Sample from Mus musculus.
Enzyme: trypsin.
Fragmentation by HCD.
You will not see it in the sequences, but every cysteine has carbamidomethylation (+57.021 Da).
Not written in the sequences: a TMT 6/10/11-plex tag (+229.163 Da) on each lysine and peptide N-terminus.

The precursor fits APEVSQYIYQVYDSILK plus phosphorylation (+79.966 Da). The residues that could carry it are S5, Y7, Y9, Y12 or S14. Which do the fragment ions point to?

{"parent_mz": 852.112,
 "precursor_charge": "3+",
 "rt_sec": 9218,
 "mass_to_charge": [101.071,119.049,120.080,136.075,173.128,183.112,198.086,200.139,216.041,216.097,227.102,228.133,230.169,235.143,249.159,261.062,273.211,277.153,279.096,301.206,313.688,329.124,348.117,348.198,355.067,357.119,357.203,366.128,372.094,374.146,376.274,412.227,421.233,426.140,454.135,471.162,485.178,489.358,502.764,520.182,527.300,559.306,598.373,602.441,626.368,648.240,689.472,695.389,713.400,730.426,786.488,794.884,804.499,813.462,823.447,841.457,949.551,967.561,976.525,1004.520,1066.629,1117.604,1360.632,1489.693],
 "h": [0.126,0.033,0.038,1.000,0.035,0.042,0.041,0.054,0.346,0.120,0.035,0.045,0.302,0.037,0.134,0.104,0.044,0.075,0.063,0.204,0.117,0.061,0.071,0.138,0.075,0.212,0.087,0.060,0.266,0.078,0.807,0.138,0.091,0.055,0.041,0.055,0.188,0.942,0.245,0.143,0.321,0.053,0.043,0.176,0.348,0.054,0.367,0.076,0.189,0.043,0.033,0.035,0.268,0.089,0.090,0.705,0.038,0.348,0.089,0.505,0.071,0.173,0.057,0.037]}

APEVSQYIY(+79.97)QVYDSILK, modified at Y9. The ion evidence from b7+ at 1004.520 and b8+ at 1117.604 matches a modified Y9 and not a modification on Y7. For y6+ at 967.561, y7+ at 1066.629 and b9+ at 1360.632, Y9 gives a match and placement on Y12 gives none. Modification at Y9 explains b5+ at 713.400, b6+ at 841.457 and b7+ at 1004.520; modification at S5 does not.

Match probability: 99%
Peak identities: 101.071: imm. Q | 136.075: imm. Y | 198.086: internal-SQ-H2O | 200.139: internal-QV-CO | 216.041: imm. Y(ph) | 216.097: internal-SQ | 227.102: internal-PE | 228.133: internal-QV | 230.169: intact tag | 249.159: internal-YI-CO | 273.211: a1+ | 277.153: internal-YI | 279.096: internal-YD | 301.206: b1+ | 329.124: internal-IY(+79.97)-CO | 348.117: internal-YDS-H2O | 357.119: internal-IY(+79.97) | 366.128: internal-YDS | 372.094: internal-Y(+79.97)Q | 376.274: y1+ | 471.162: internal-Y(+79.97)QV | 485.178: internal-IY(+79.97)Q | 489.358: y2+ | 520.182: internal-YIY(+79.97) | 527.300: b3+ | 598.373: a4+ | 602.441: y3+ | 626.368: b4+ | 648.240: internal-QYIY(+79.97) | 689.472: y4+ | 695.389: b5-H2O+ | 713.400: b5+ | 786.488: y5-H2O+ | 804.499: y5+ | 813.462: a6+ | 823.447: b6-H2O+ | 841.457: b6+ | 949.551: y6-H2O+ | 967.561: y6+ | 976.525: a7+ | 1004.520: b7+ | 1066.629: y7+ | 1117.604: b8+ | 1360.632: b9+